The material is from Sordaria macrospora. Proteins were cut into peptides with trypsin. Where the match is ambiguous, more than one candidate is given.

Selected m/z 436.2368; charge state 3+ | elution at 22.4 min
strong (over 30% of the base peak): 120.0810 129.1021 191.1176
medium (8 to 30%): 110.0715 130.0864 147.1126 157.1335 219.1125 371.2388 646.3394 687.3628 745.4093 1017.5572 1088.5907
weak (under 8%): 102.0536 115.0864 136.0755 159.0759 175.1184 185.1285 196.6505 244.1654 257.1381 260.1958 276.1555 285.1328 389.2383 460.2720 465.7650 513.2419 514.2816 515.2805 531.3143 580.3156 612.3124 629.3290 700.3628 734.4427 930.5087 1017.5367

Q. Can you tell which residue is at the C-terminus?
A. Lysine (K).

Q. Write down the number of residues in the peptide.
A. Number of residues: 13.

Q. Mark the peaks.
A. y1 (147.1126), y2 (276.1555), y3 (389.2383), y4 (460.2720), y5 (531.3143), y6 (646.3394), y7 (745.4093), y9(2+) (465.7650), y10 (1017.5572), y11 (1088.5907), y12(2+) (580.3156), b2 (219.1125), y1-H2O (129.1021), y1-NH3 (130.0864), y5-NH3 (514.2816), a2 (191.1176), internal AL-CO (157.1335), internal AS (159.0759), internal AL (185.1285), immonium E (102.0536), immonium F (120.0810)

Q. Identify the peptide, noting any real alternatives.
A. FAASGKVDAALEK (confidence 0.99)

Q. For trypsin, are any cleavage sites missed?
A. Number missed: 1, directly after K6.

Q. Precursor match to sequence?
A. Calculated m/z 436.2382 implies an error of -3.3 ppm.

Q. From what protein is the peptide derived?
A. 40S ribosomal protein S8 (SMACR_06264, A0A8S8ZEW7), residues 150 to 162.